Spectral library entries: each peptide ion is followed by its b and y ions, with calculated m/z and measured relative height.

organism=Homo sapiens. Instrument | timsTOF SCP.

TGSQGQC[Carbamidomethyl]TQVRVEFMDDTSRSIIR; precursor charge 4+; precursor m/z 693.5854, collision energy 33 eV
[246.108,45] b3; [288.203,27] y2; [374.167,11] b4; [416.754,100] y7^2; [431.188,22] b5; [474.267,34] y8^2; [488.319,35] y4; [559.247,20] b6
[597.301,59] y10^2; [644.420,33] y5; [670.835,42] y11^2; [719.278,16] b7; [784.891,33] y13^2; [832.500,4] y7; [855.390,26] b15^2; [1047.452,9] b10
[1062.554,4] y9

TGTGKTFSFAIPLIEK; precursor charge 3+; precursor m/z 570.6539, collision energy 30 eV
[276.155,84] y2; [300.192,78] y5^2; [389.239,70] y3; [445.241,22] b5; [499.751,62] b10^2; [502.324,100] y4; [546.288,31] b6; [599.376,86] y5
[661.361,10] b13^2; [693.357,29] b7; [697.408,24] y12^2; [712.460,68] y6; [725.919,37] y13^2; [780.389,44] b8; [783.497,56] y7; [804.953,41] y15^2
[927.457,43] b9; [930.566,42] y8; [998.494,53] b10; [1164.666,51] y10

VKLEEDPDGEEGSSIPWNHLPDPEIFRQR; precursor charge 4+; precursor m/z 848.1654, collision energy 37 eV
[303.178,19] y2; [341.255,34] b3; [360.219,34] y5^2; [406.213,31] b7^2; [424.741,45] y6^2; [470.297,29] b4; [473.267,100] y7^2; [492.238,51] b9^2
[530.780,29] y8^2; [579.307,66] y9^2; [599.340,13] b5; [606.347,23] y4; [621.280,28] b11^2; [635.849,42] y10^2; [649.791,63] b12^2; [693.307,46] b13^2
[704.378,23] y11^2; [714.367,38] b6; [719.431,6] y5; [736.823,30] b14^2; [761.400,15] y12^2; [793.365,32] b15^2; [848.474,37] y6; [854.439,11] y13^2
[902.966,44] y14^2; [926.447,19] b8; [945.526,23] y7; [983.468,15] b9; [1046.540,30] y17^2; [1112.511,21] b10; [1157.606,13] y9

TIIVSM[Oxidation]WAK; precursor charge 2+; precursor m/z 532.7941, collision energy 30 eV
[215.139,12] b2; [328.223,37] b3; [404.229,19] y3; [427.292,79] b4; [551.265,11] y4; [638.297,100] y5; [661.359,43] b6; [737.365,33] y6
[850.449,18] y7

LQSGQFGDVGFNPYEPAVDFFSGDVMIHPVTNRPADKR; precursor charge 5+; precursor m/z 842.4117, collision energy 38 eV
[242.150,24] b2; [303.214,100] y2; [329.182,23] b3; [386.203,28] b4; [514.262,23] b5; [528.799,7] y9^2; [577.325,76] y10^2; [586.331,11] y5
[645.855,34] y11^2; [661.330,15] b6; [702.397,23] y12^2; [718.352,20] b7; [767.917,37] y13^2; [817.451,32] y14^2; [833.379,12] b8; [874.965,34] y15^2
[903.476,33] y16^2; [932.447,34] b9; [946.992,40] y17^2; [989.469,27] b10; [1020.526,43] y18^2; [1094.060,5] y19^2; [1136.537,5] b11; [1151.573,16] y20^2
[1290.703,10] y11

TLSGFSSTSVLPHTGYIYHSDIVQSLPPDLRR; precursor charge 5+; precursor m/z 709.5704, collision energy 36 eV
[280.169,50] y4^2; [302.171,47] b3; [328.696,70] y5^2; [359.193,24] b4; [377.222,100] y6^2; [444.304,51] y3; [477.280,32] y8^2; [541.309,57] y9^2
[590.844,8] y10^2; [593.293,33] b6; [647.385,39] y11^2; [656.384,18] y5; [704.899,46] y12^2; [708.362,15] b14^2; [748.415,37] y13^2; [753.437,54] y6
[816.944,66] y14^2; [818.404,20] b16^2; [866.521,10] y7; [898.476,7] y15^2; [953.553,24] y8; [955.018,61] y16^2; [956.478,24] b18^2; [1065.061,45] y18^2
[1184.114,54] y20^2; [1232.640,24] y21^2; [1293.764,17] y11; [1432.756,7] y25^2

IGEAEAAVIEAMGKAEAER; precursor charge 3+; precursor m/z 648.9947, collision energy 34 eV
[300.155,100] b3; [304.162,21] y2; [371.193,41] b4; [375.199,34] y3; [380.701,54] y7^2; [446.221,79] y8^2; [481.740,33] y9^2; [500.235,29] b5
[504.241,32] y4; [546.261,69] y10^2; [571.272,45] b6; [575.278,44] y5; [602.803,70] y11^2; [642.309,27] b7; [652.337,70] y12^2; [687.856,66] y13^2
[703.373,36] y6; [723.375,81] y14^2; [741.378,32] b8; [760.395,40] y7; [787.896,61] y15^2; [823.414,8] y16^2; [887.936,47] y17^2; [891.435,21] y8
[916.446,48] y18^2; [962.472,49] y9; [1091.515,35] y10; [1204.599,14] y11; [1303.667,13] y12; [1374.705,22] y13

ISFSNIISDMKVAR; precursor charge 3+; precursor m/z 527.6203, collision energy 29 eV
[302.684,66] y5^2; [345.224,61] y3; [360.197,76] y6^2; [403.713,46] y7^2; [435.224,33] b4; [460.255,50] y8^2; [473.319,100] y4; [516.797,57] y9^2
[549.267,44] b5; [573.819,55] y10^2; [604.360,69] y5; [617.335,17] y11^2; [662.351,44] b6; [690.869,57] y12^2; [719.387,47] y6; [734.385,86] y13^2
[806.419,89] y7; [919.503,23] y8; [1032.587,13] y9; [1146.630,17] y10

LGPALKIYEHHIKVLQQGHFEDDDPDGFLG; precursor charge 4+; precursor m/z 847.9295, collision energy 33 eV
[268.166,100] b3; [336.192,84] y3; [339.203,47] b4; [393.213,53] y4; [452.287,50] b5; [561.819,64] b10^2; [580.382,27] b6; [630.348,82] b11^2
[686.890,33] b12^2; [693.466,26] b7; [720.320,42] y7; [750.938,58] b13^2; [835.347,59] y8; [1155.647,64] b20^2